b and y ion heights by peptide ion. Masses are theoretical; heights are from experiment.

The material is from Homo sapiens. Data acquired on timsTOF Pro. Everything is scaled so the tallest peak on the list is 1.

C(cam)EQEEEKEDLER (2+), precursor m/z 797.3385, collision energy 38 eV
290.081,0.571 [b2]
417.246,0.513 [y3]
532.273,0.689 [y4]
661.315,1.000 [y5]
789.410,0.555 [y6]
918.453,0.832 [y7]
1047.495,0.790 [y8]
1062.404,0.395 [b8]
1176.538,0.571 [y9]
1304.596,0.513 [y10]

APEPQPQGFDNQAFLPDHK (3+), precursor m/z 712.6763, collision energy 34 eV
284.172,0.351 [y2]
298.140,0.226 [b3]
395.193,0.211 [b4]
399.199,0.223 [y3]
496.251,1.000 [y4]
523.251,0.211 [b5]
609.336,0.260 [y5]
620.304,0.034 [b6]
666.323,0.623 [y11 2+]
694.833,0.438 [y12 2+]
748.362,0.381 [b7]
756.404,0.366 [y6]
805.384,0.208 [b8]
807.389,0.487 [y14 2+]
827.441,0.358 [y7]
919.945,0.324 [y16 2+]
952.452,0.434 [b9]
984.466,0.196 [y17 2+]
1067.479,0.193 [b10]
1181.522,0.313 [b11]
1309.581,0.087 [b12]

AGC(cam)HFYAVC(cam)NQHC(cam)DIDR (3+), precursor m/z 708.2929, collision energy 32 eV
573.224,1.000 [b5]
609.243,0.720 [y9 2+]
654.766,0.977 [b11 2+]
678.288,0.348 [y5]
815.346,0.242 [y6]
849.362,0.894 [y13 2+]
917.366,0.379 [b15 2+]
943.405,0.614 [y7]
1057.448,0.205 [y8]
1066.423,0.076 [b9]
1217.479,0.515 [y9]

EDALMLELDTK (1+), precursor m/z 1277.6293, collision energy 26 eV
560.238,0.750 [b5]
718.398,1.000 [y6]
849.439,0.523 [y7]
915.449,0.693 [b8]
1030.476,0.511 [b9]
1131.524,0.795 [b10]
1148.587,0.511 [y10]

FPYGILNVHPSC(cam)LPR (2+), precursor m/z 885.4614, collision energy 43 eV
408.192,0.382 [b3]
465.213,0.841 [b4]
545.286,0.518 [y4]
578.297,0.624 [b5]
632.318,0.359 [y5]
691.381,0.665 [b6]
729.371,1.000 [y6]
805.424,0.412 [b7]
866.430,0.694 [y7]
904.493,0.388 [b8]
1041.552,0.200 [b9]
1079.542,0.300 [y9]
1192.625,0.682 [y10]
1362.731,0.271 [y12]
1525.794,0.371 [y13]

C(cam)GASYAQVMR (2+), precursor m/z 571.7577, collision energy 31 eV
289.096,0.574 [b3]
306.159,0.154 [y2]
376.129,0.537 [b4]
533.286,1.000 [y4]
539.192,0.448 [b5]
604.324,0.478 [y5]
610.229,0.662 [b6]
738.288,0.427 [b7]
767.387,0.919 [y6]
854.419,0.787 [y7]
925.456,0.419 [y8]
982.477,0.529 [y9]

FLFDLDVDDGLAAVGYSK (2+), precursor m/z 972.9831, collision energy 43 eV
397.208,0.385 [y3]
408.228,1.000 [b3]
695.372,0.448 [y7]
751.366,0.378 [b6]
965.461,0.895 [b8]
1095.532,0.413 [y11]
1250.594,0.434 [b11]
1422.711,0.531 [y14]

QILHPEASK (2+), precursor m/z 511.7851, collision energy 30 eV
234.145,0.428 [y2]
305.182,0.183 [y3]
434.225,0.110 [y4]
531.277,1.000 [y5]
589.346,0.324 [b5]
668.336,0.212 [y6]
781.420,0.702 [y7]
789.425,0.290 [b7]
876.457,0.167 [b8]
894.504,0.279 [y8]

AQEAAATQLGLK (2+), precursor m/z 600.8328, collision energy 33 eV
329.146,0.975 [b3]
400.183,1.000 [b4]
558.361,0.767 [y5]
659.409,0.942 [y6]
730.446,0.467 [y7]
801.483,0.617 [y8]
872.520,0.858 [y9]
1001.563,0.450 [y10]
1054.553,0.692 [b11]

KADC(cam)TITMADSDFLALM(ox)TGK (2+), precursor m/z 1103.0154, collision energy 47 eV
305.182,0.914 [y3]
315.166,1.000 [b3]
452.217,0.750 [y4]
475.197,0.509 [b4]
565.301,0.896 [y5]
576.245,0.931 [b5]
636.339,0.578 [y6]
689.329,0.871 [b6]
790.376,0.561 [b7]
921.417,0.371 [b8]
1011.518,0.440 [y9]
1107.481,0.793 [b10]
1456.608,0.405 [b13]

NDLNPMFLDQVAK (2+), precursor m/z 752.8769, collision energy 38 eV
230.077,0.147 [b2]
317.218,0.180 [y3]
343.161,1.000 [b3]
445.277,0.212 [y4]
560.304,0.196 [y5]
673.388,0.129 [y6]
820.456,0.076 [y7]
945.450,0.125 [b8]
1048.550,0.343 [y9]
1162.593,0.176 [y10]
1275.677,0.151 [y11]